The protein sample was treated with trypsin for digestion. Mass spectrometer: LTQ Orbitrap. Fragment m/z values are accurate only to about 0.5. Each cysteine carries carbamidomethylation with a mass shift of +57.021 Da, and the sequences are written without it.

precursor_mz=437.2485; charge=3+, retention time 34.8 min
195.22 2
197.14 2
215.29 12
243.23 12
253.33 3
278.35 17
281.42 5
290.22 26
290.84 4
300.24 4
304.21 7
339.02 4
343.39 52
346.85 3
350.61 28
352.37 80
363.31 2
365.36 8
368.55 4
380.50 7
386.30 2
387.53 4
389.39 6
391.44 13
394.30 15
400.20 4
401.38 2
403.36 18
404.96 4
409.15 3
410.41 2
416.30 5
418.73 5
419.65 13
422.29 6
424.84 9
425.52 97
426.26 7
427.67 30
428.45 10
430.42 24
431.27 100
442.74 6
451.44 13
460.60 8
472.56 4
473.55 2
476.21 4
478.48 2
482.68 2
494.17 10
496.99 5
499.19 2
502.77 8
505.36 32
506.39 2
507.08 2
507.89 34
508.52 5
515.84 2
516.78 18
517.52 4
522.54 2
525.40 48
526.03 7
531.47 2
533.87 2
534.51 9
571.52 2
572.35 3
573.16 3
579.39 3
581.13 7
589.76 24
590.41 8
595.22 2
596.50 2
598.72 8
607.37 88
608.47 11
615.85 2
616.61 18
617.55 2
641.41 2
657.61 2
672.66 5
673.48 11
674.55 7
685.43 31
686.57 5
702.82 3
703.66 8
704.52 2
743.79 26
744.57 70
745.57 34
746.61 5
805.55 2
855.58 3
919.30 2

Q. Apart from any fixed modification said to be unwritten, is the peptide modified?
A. Yes, it has a heavy SILAC label on R12.

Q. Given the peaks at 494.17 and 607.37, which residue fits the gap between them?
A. A residue mass of 113.08, that of leucine or isoleucine (L/I), matches the observed gap of 113.20.

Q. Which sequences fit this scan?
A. LEGHGLPTNLPR[Label:13C(6)] 99%

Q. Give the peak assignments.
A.
  215.29 a2
  243.23 b2
  278.35 y2
  300.24 b3
  352.37 y6 2+
  391.44 y3
  403.36 b8 2+
  431.27 prec-H2O 3+
  451.44 b9-H2O 2+
  494.17 b5
  505.36 y4
  506.39 y4 isotope
  507.89 b10-H2O 2+
  516.78 b10 2+
  534.51 y10 2+
  607.37 b6
  608.47 b6 isotope
  703.66 y6
  805.55 b8

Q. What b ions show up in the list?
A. b2, b3, b5, b6, b8 and b10.